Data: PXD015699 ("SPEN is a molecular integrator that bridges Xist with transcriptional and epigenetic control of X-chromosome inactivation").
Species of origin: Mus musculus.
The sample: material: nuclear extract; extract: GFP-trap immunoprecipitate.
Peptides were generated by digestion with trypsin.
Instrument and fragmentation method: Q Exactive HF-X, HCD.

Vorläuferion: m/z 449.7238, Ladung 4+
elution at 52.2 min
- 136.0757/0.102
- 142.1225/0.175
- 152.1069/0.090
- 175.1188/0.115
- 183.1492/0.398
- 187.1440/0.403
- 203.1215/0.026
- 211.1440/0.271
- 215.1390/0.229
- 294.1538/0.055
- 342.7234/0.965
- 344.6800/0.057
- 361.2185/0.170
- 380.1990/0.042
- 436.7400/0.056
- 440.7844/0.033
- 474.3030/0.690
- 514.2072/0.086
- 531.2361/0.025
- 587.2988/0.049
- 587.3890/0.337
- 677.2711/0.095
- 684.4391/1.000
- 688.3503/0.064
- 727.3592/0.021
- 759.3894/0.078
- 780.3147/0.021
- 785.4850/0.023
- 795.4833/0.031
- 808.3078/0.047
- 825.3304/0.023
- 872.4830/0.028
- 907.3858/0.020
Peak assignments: 136.0757 imm Y | 175.1188 y1 | 294.1538 y4++ | 344.6800 y5++ | 380.1990 y6++ | 436.7400 y7++ | 514.2072 b4-NH3 | 531.2361 b4 | 587.2988 y4 | 677.2711 b5-NH3 | 688.3503 y5 | 759.3894 y6 | 808.3078 b6-NH3 | 825.3304 b6 | 872.4830 y7 | 907.3858 b7-NH3
Peptide: QMRDYMVLATHFQR (0.99)
Calculated monoisotopic mass: 1794.8658 Da; Precursor mass error: +0.2 ppm; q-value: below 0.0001; Measured neutral mass: 1794.866 Da
Probably mixed in: LTPLLSVR, 2+, precursor 449.79. Ions: 215.1390 b2 | 361.2185 y3 | 474.3030 y4 | 587.3890 y5 | 684.4391 y6 | 785.4850 y7